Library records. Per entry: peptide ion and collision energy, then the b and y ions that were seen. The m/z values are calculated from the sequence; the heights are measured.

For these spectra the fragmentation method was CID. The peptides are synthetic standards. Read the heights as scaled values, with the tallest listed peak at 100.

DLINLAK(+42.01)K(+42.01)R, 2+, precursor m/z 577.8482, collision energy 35
x = 175.119 | RelativeIntensity = 8 | label = y1
x = 229.118 | RelativeIntensity = 24 | label = b2
x = 342.202 | RelativeIntensity = 21 | label = b3
x = 345.224 | RelativeIntensity = 34 | label = y2
x = 407.251 | RelativeIntensity = 9 | label = y6^2+
x = 456.245 | RelativeIntensity = 19 | label = b4
x = 463.793 | RelativeIntensity = 54 | label = y7^2+
x = 515.330 | RelativeIntensity = 54 | label = y3
x = 520.335 | RelativeIntensity = 3 | label = y8^2+
x = 569.329 | RelativeIntensity = 77 | label = b5
x = 586.367 | RelativeIntensity = 100 | label = y4
x = 640.366 | RelativeIntensity = 24 | label = b6
x = 699.451 | RelativeIntensity = 29 | label = y5
x = 810.472 | RelativeIntensity = 17 | label = b7
x = 813.494 | RelativeIntensity = 92 | label = y6
x = 926.578 | RelativeIntensity = 9 | label = y7
x = 980.578 | RelativeIntensity = 25 | label = b8

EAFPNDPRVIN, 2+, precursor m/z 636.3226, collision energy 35
x = 201.087 | RelativeIntensity = 5 | label = b2
x = 348.155 | RelativeIntensity = 11 | label = b3
x = 462.749 | RelativeIntensity = 100 | label = y8^2+
x = 501.314 | RelativeIntensity = 1 | label = y4
x = 536.283 | RelativeIntensity = 42 | label = y9^2+
x = 598.367 | RelativeIntensity = 30 | label = y5
x = 674.278 | RelativeIntensity = 5 | label = b6
x = 713.394 | RelativeIntensity = 7 | label = y6
x = 827.437 | RelativeIntensity = 4 | label = y7
x = 924.490 | RelativeIntensity = 60 | label = y8
x = 1071.558 | RelativeIntensity = 1 | label = y9

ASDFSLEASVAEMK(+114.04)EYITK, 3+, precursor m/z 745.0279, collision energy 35
x = 248.160 | RelativeIntensity = 3 | label = y2
x = 262.658 | RelativeIntensity = 1 | label = y4^2+
x = 274.103 | RelativeIntensity = 7 | label = b3
x = 361.245 | RelativeIntensity = 4 | label = y3
x = 421.172 | RelativeIntensity = 7 | label = b4
x = 448.248 | RelativeIntensity = 2 | label = y6^2+
x = 508.204 | RelativeIntensity = 8 | label = b5
x = 513.768 | RelativeIntensity = 5 | label = y7^2+
x = 524.308 | RelativeIntensity = 7 | label = y4
x = 578.289 | RelativeIntensity = 6 | label = y8^2+
x = 613.808 | RelativeIntensity = 11 | label = y9^2+
x = 621.288 | RelativeIntensity = 9 | label = b6
x = 653.350 | RelativeIntensity = 8 | label = y5
x = 663.342 | RelativeIntensity = 9 | label = y10^2+
x = 706.858 | RelativeIntensity = 21 | label = y11^2+
x = 750.330 | RelativeIntensity = 2 | label = b7
x = 790.867 | RelativeIntensity = 3 | label = b14^2+
x = 806.898 | RelativeIntensity = 55 | label = y13^2+
x = 821.368 | RelativeIntensity = 5 | label = b8
x = 855.388 | RelativeIntensity = 2 | label = b15^2+
x = 863.440 | RelativeIntensity = 100 | label = y14^2+
x = 895.488 | RelativeIntensity = 7 | label = y6
x = 906.956 | RelativeIntensity = 83 | label = y15^2+
x = 936.920 | RelativeIntensity = 2 | label = b16^2+
x = 980.490 | RelativeIntensity = 43 | label = y16^2+
x = 993.462 | RelativeIntensity = 2 | label = b17^2+
x = 1007.468 | RelativeIntensity = 3 | label = b10
x = 1026.529 | RelativeIntensity = 5 | label = y7
x = 1038.004 | RelativeIntensity = 63 | label = y17^2+
x = 1043.985 | RelativeIntensity = 3 | label = b18^2+
x = 1078.505 | RelativeIntensity = 3 | label = b11
x = 1081.520 | RelativeIntensity = 6 | label = y18^2+
x = 1155.571 | RelativeIntensity = 4 | label = y8
x = 1207.548 | RelativeIntensity = 1 | label = b12
x = 1226.609 | RelativeIntensity = 6 | label = y9

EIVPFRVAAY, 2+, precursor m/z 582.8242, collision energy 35
x = 182.081 | RelativeIntensity = 9 | label = y1
x = 243.134 | RelativeIntensity = 17 | label = b2
x = 253.118 | RelativeIntensity = 13 | label = y2
x = 324.155 | RelativeIntensity = 12 | label = y3
x = 342.202 | RelativeIntensity = 18 | label = b3
x = 412.227 | RelativeIntensity = 84 | label = y7^2+
x = 423.224 | RelativeIntensity = 2 | label = y4
x = 461.761 | RelativeIntensity = 20 | label = y8^2+
x = 492.287 | RelativeIntensity = 14 | label = b9^2+
x = 726.393 | RelativeIntensity = 2 | label = y6
x = 742.425 | RelativeIntensity = 2 | label = b6
x = 823.446 | RelativeIntensity = 100 | label = y7
x = 841.493 | RelativeIntensity = 2 | label = b7
x = 912.530 | RelativeIntensity = 8 | label = b8
x = 922.515 | RelativeIntensity = 13 | label = y8
x = 983.567 | RelativeIntensity = 9 | label = b9

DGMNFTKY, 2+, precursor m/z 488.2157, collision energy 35
x = 173.056 | RelativeIntensity = 2 | label = b2
x = 182.081 | RelativeIntensity = 79 | label = y1
x = 279.650 | RelativeIntensity = 3 | label = y4^2+
x = 304.096 | RelativeIntensity = 14 | label = b3
x = 310.176 | RelativeIntensity = 29 | label = y2
x = 397.679 | RelativeIntensity = 17 | label = b7^2+
x = 402.191 | RelativeIntensity = 12 | label = y6^2+
x = 411.224 | RelativeIntensity = 33 | label = y3
x = 418.139 | RelativeIntensity = 13 | label = b4
x = 430.702 | RelativeIntensity = 8 | label = y7^2+
x = 558.292 | RelativeIntensity = 24 | label = y4
x = 565.208 | RelativeIntensity = 22 | label = b5
x = 666.255 | RelativeIntensity = 35 | label = b6
x = 672.335 | RelativeIntensity = 50 | label = y5
x = 794.350 | RelativeIntensity = 100 | label = b7
x = 803.376 | RelativeIntensity = 4 | label = y6

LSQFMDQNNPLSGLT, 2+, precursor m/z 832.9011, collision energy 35
x = 329.182 | RelativeIntensity = 2 | label = b3
x = 377.203 | RelativeIntensity = 10 | label = y4
x = 476.250 | RelativeIntensity = 10 | label = b4
x = 490.287 | RelativeIntensity = 5 | label = y5
x = 587.340 | RelativeIntensity = 29 | label = y6
x = 607.291 | RelativeIntensity = 21 | label = b5
x = 701.383 | RelativeIntensity = 24 | label = y7
x = 722.318 | RelativeIntensity = 24 | label = b6
x = 815.426 | RelativeIntensity = 100 | label = y8
x = 850.376 | RelativeIntensity = 7 | label = b7
x = 943.484 | RelativeIntensity = 10 | label = y9
x = 964.419 | RelativeIntensity = 12 | label = b8
x = 1058.511 | RelativeIntensity = 38 | label = y10
x = 1078.462 | RelativeIntensity = 24 | label = b9
x = 1175.515 | RelativeIntensity = 5 | label = b10
x = 1189.552 | RelativeIntensity = 14 | label = y11
x = 1288.599 | RelativeIntensity = 17 | label = b11
x = 1336.620 | RelativeIntensity = 14 | label = y12
x = 1375.631 | RelativeIntensity = 12 | label = b12
x = 1432.653 | RelativeIntensity = 17 | label = b13

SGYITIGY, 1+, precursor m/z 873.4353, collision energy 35
x = 308.124 | RelativeIntensity = 11 | label = b3
x = 421.208 | RelativeIntensity = 17 | label = b4
x = 453.234 | RelativeIntensity = 20 | label = y4
x = 522.256 | RelativeIntensity = 43 | label = b5
x = 566.318 | RelativeIntensity = 9 | label = y5
x = 635.340 | RelativeIntensity = 100 | label = b6
x = 692.361 | RelativeIntensity = 77 | label = b7

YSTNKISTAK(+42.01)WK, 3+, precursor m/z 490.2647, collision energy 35
x = 147.113 | RelativeIntensity = 4 | label = y1
x = 251.103 | RelativeIntensity = 14 | label = b2
x = 252.152 | RelativeIntensity = 3 | label = y3^2+
x = 287.671 | RelativeIntensity = 3 | label = y4^2+
x = 297.648 | RelativeIntensity = 3 | label = b5^2+
x = 333.192 | RelativeIntensity = 4 | label = y2
x = 338.195 | RelativeIntensity = 9 | label = y5^2+
x = 354.190 | RelativeIntensity = 7 | label = b6^2+
x = 381.711 | RelativeIntensity = 10 | label = y6^2+
x = 397.706 | RelativeIntensity = 8 | label = b7^2+
x = 438.253 | RelativeIntensity = 2 | label = y7^2+
x = 448.230 | RelativeIntensity = 7 | label = b8^2+
x = 466.193 | RelativeIntensity = 23 | label = b4
x = 483.748 | RelativeIntensity = 45 | label = b9^2+
x = 502.300 | RelativeIntensity = 2 | label = y8^2+
x = 503.298 | RelativeIntensity = 13 | label = y3
x = 559.322 | RelativeIntensity = 8 | label = y9^2+
x = 568.801 | RelativeIntensity = 2 | label = b10^2+
x = 574.335 | RelativeIntensity = 11 | label = y4
x = 594.288 | RelativeIntensity = 7 | label = b5
x = 609.846 | RelativeIntensity = 100 | label = y10^2+
x = 653.362 | RelativeIntensity = 41 | label = y11^2+
x = 661.841 | RelativeIntensity = 4 | label = b11^2+
x = 675.382 | RelativeIntensity = 13 | label = y5
x = 707.372 | RelativeIntensity = 8 | label = b6
x = 762.414 | RelativeIntensity = 16 | label = y6
x = 794.404 | RelativeIntensity = 3 | label = b7
x = 875.499 | RelativeIntensity = 1 | label = y7
x = 895.452 | RelativeIntensity = 2 | label = b8

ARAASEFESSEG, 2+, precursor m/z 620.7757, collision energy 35
x = 205.082 | RelativeIntensity = 5 | label = y2
x = 292.114 | RelativeIntensity = 5 | label = y3
x = 370.220 | RelativeIntensity = 7 | label = b4
x = 379.146 | RelativeIntensity = 10 | label = y4
x = 431.706 | RelativeIntensity = 3 | label = b8^2+
x = 457.252 | RelativeIntensity = 3 | label = b5
x = 475.222 | RelativeIntensity = 9 | label = b9^2+
x = 508.189 | RelativeIntensity = 9 | label = y5
x = 518.738 | RelativeIntensity = 8 | label = b10^2+
x = 583.260 | RelativeIntensity = 100 | label = b11^2+
x = 585.257 | RelativeIntensity = 2 | label = y11^2+
x = 586.294 | RelativeIntensity = 16 | label = b6
x = 655.257 | RelativeIntensity = 10 | label = y6
x = 733.363 | RelativeIntensity = 20 | label = b7
x = 784.300 | RelativeIntensity = 2 | label = y7
x = 862.405 | RelativeIntensity = 38 | label = b8
x = 871.332 | RelativeIntensity = 3 | label = y8
x = 949.437 | RelativeIntensity = 22 | label = b9
x = 1036.469 | RelativeIntensity = 24 | label = b10

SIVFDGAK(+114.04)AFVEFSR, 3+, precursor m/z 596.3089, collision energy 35
x = 201.123 | RelativeIntensity = 5 | label = b2
x = 300.192 | RelativeIntensity = 3 | label = b3
x = 319.169 | RelativeIntensity = 1 | label = y5^2+
x = 392.703 | RelativeIntensity = 1 | label = y6^2+
x = 409.219 | RelativeIntensity = 4 | label = y3
x = 428.222 | RelativeIntensity = 1 | label = y7^2+
x = 447.260 | RelativeIntensity = 1 | label = b4
x = 502.264 | RelativeIntensity = 1 | label = b9^2+
x = 538.262 | RelativeIntensity = 9 | label = y4
x = 549.291 | RelativeIntensity = 2 | label = y8^2+
x = 562.287 | RelativeIntensity = 2 | label = b5
x = 575.798 | RelativeIntensity = 3 | label = b10^2+
x = 584.809 | RelativeIntensity = 2 | label = y9^2+
x = 613.320 | RelativeIntensity = 2 | label = y10^2+
x = 625.332 | RelativeIntensity = 2 | label = b11^2+
x = 637.330 | RelativeIntensity = 7 | label = y5
x = 670.833 | RelativeIntensity = 5 | label = y11^2+
x = 689.854 | RelativeIntensity = 2 | label = b12^2+
x = 690.346 | RelativeIntensity = 3 | label = b7
x = 744.367 | RelativeIntensity = 26 | label = y12^2+
x = 763.388 | RelativeIntensity = 2 | label = b13^2+
x = 784.399 | RelativeIntensity = 4 | label = y6
x = 793.902 | RelativeIntensity = 100 | label = y13^2+
x = 855.436 | RelativeIntensity = 1 | label = y7
x = 932.484 | RelativeIntensity = 1 | label = b8
x = 1003.521 | RelativeIntensity = 1 | label = b9

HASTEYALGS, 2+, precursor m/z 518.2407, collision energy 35
x = 163.071 | RelativeIntensity = 5 | label = y2
x = 276.155 | RelativeIntensity = 7 | label = y3
x = 347.193 | RelativeIntensity = 3 | label = y4
x = 380.667 | RelativeIntensity = 11 | label = b7^2+
x = 437.209 | RelativeIntensity = 68 | label = b8^2+
x = 465.719 | RelativeIntensity = 100 | label = b9^2+
x = 526.226 | RelativeIntensity = 2 | label = b5
x = 689.289 | RelativeIntensity = 6 | label = b6
x = 760.326 | RelativeIntensity = 37 | label = b7
x = 873.410 | RelativeIntensity = 45 | label = b8
x = 930.432 | RelativeIntensity = 4 | label = b9

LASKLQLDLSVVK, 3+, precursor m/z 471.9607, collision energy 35
x = 185.128 | RelativeIntensity = 6 | label = b2
x = 432.282 | RelativeIntensity = 2 | label = y4
x = 435.258 | RelativeIntensity = 1 | label = b8^2+
x = 545.366 | RelativeIntensity = 3 | label = y5
x = 571.861 | RelativeIntensity = 1 | label = y10^2+
x = 615.377 | RelativeIntensity = 100 | label = y11^2+
x = 641.398 | RelativeIntensity = 6 | label = b6
x = 650.895 | RelativeIntensity = 20 | label = y12^2+
x = 660.393 | RelativeIntensity = 4 | label = y6
x = 773.477 | RelativeIntensity = 2 | label = y7